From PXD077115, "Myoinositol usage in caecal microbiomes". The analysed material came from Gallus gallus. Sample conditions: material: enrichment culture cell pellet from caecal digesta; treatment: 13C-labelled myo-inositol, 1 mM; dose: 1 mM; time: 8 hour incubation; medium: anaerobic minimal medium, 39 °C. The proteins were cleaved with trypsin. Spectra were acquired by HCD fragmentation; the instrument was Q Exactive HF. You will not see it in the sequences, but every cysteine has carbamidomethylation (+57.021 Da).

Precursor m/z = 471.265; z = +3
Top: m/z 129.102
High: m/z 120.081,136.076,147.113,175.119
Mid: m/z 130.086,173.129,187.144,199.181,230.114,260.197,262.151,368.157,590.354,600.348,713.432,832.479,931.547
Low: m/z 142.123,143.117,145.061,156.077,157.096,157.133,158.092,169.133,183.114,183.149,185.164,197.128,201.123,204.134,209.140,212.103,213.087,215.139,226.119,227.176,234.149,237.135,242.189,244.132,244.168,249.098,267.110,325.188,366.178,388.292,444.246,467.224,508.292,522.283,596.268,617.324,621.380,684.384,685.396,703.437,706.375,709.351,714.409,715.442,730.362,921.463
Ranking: {"LTEHVELSDKIK": "99%"}
Modifications: none
Bonds covered: 8 of 11
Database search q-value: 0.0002
Protein match: pancreatic elastase II (CELA2A, A0A3Q2U6P1)
Location: 181-192
Species: Gallus gallus
Stretches of unproven order: L1-T2, E3-H4, S8-D9
Fragment annotation: 129.102 y1-H2O, 130.086 y1-NH3, 147.113 y1, 187.144 a2, 197.128 b2-H2O, 215.139 b2, 242.189 y2-H2O, 260.197 y2, 366.178 EHV internal, 368.157 TEH internal, 388.292 y3, 444.246 LSDK internal, 467.224 TEHV internal, 590.354 y5, 703.437 y6, 709.351 b6, 832.479 y7, 931.547 y8